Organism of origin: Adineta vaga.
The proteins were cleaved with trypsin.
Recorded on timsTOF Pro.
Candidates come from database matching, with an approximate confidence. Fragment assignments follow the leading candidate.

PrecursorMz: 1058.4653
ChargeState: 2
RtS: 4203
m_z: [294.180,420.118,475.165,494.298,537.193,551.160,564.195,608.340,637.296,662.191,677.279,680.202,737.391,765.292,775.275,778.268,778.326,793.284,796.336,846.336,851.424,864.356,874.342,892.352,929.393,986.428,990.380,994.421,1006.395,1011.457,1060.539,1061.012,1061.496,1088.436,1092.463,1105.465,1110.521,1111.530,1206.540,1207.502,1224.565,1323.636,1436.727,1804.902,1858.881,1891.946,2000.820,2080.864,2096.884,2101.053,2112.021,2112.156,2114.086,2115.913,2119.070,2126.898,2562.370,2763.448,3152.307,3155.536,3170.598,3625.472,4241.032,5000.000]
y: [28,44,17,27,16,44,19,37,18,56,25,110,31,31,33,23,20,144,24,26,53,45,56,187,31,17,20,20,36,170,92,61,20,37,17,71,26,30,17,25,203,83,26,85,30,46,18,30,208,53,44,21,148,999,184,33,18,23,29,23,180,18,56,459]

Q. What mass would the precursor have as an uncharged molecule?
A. 2114.916 Da, where the mass equals 2 times (m/z − 1.00728).

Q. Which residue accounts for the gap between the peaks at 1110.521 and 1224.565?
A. The gap comes to 114.044. The residue that fits is asparagine (N), residue mass 114.043.

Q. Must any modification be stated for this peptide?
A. Yes; carbamidomethylation on C3 and carbamidomethylation on C11.

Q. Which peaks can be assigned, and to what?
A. 2115.913 -> precursor, 1224.565 -> y(10), 892.352 -> b(8), 1011.457 -> y(8), 793.284 -> b(7), 680.202 -> b(6), 1323.636 -> y(11), 1105.465 -> b(10), 662.191 -> b(6)-H2O, 874.342 -> b(8)-H2O, 851.424 -> y(7), 864.356 -> a(8), 551.160 -> b(5), 420.118 -> b(4), 608.340 -> y(5), 1088.436 -> b(10)-NH3, 1006.395 -> b(9), 775.275 -> b(7)-H2O, 765.292 -> a(7), 1111.530 -> y(9)+i, 294.180 -> y(2), 494.298 -> y(4), 1110.521 -> y(9), 1436.727 -> y(12), 994.421 -> y(8)-NH3, 986.428 -> y(16)^2

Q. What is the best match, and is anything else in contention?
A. GSC(cam)DMELVNVC(cam)NENSLFK [0.99]

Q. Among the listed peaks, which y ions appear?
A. y2, y4, y5, y7, y8, y9, y10, y11, y12 and y16.

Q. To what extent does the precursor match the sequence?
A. The calculated m/z comes out at 1058.4608, for an error of +4.2 ppm.

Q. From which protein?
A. Clathrin heavy chain (IZO911_LOCUS37828, A0A818KBX3, Adineta steineri), residues 924 to 941 (not unique: other genes encoding it, 7).